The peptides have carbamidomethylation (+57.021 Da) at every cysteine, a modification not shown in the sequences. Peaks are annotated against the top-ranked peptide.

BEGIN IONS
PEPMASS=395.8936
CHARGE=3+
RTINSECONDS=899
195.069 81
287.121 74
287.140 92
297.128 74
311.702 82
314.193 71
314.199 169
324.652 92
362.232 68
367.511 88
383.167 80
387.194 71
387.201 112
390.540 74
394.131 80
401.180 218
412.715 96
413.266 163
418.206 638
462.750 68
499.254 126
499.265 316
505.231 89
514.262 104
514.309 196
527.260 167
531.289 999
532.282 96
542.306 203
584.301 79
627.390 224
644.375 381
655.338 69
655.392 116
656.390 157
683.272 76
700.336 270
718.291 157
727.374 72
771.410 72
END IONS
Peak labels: y3-17 = 401.18; b3 = 413.27; y3 = 418.21; y4-17 = 514.26; a4 = 514.31; y4 = 531.29; b4 = 542.31; y5 = 644.38; b5 = 655.39
Likeliest peptide: RKQELINER [99%]
PTMs: none; Calculated mass: 1184.6626 Da; Error: -3.0 ppm; Bond coverage: 4 of 8; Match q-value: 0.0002; Protein match: RNA polymerase-associated protein RapA (NEF87_000478, A0ABY6HLL0); Species: Candidatus Lokiarchaeum; Measured neutral mass: 1184.659 Da

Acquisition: The sample comes from Candidatus Lokiarchaeum ossiferum. Conditions of this sample: material: formaldehyde-crosslinked cell lysate; treatment: IgG beads (control); extract: immunoprecipitation, on-bead digest. Proteolytic enzyme: trypsin. Mass spectrometer used: timsTOF HT.